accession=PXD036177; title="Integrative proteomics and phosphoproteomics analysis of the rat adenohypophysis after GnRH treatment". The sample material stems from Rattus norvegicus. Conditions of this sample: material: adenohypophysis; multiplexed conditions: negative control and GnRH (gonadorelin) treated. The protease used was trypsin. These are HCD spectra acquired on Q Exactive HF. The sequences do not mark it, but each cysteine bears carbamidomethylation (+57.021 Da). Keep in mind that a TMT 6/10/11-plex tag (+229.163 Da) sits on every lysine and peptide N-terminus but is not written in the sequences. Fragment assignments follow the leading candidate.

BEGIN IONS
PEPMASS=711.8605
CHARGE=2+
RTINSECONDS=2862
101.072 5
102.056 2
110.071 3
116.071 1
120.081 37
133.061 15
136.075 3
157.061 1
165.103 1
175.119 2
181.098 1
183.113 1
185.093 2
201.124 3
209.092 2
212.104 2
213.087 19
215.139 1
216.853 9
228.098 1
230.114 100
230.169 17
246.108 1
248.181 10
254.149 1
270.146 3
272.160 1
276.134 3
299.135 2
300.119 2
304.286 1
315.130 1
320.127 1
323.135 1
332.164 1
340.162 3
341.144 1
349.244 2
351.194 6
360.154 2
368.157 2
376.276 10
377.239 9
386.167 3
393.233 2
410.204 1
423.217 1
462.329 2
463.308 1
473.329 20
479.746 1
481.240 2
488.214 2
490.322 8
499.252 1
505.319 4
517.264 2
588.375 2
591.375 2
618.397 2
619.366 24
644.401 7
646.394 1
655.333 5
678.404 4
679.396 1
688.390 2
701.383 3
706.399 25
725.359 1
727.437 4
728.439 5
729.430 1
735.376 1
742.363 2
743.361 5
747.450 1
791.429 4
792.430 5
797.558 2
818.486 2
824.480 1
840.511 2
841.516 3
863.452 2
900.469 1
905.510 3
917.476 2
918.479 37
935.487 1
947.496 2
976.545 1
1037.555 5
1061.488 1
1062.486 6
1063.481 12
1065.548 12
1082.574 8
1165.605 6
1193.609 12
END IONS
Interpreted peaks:
  101.07 imm. Q
  102.06 imm. E
  120.08 imm. F
  133.06 y(1)
  185.09 internal SP
  212.10 y(2)-H2O
  213.09 y(2)-NH3
  230.11 y(2)
  230.17 tag ion
  276.13 internal FQ
  300.12 internal SPD
  340.16 y(3)-H2O
  341.14 y(3)-NH3
  349.24 a(1)
  360.15 internal PDF
  377.24 b(1)
  462.33 a(2)
  488.21 y(4)-NH3
  490.32 b(2)
  591.38 a(3)
  619.37 b(3)
  678.40 a(4)
  688.39 b(4)-H2O
  706.40 b(4)
  900.47 b(6)-H2O
  918.48 b(6)
  1037.56 a(7)
  1065.55 b(7)
  1165.61 a(8)
  1193.61 b(8)
Best candidate: FLESPDFQPN
Match probability: 0.99
Modified residues: only the fixed ones
Formula: C63[13C]4H96N13[15N]O20
Theoretical neutral mass: 1421.7030 Da
Precursor mass error: +2.4 ppm
Share of listed intensity explained: 63%
Bond coverage: 8 of 9
Neutral mass: 1421.706 Da
Termini: one end was not made by the enzyme
Order taken from the database: P5-D6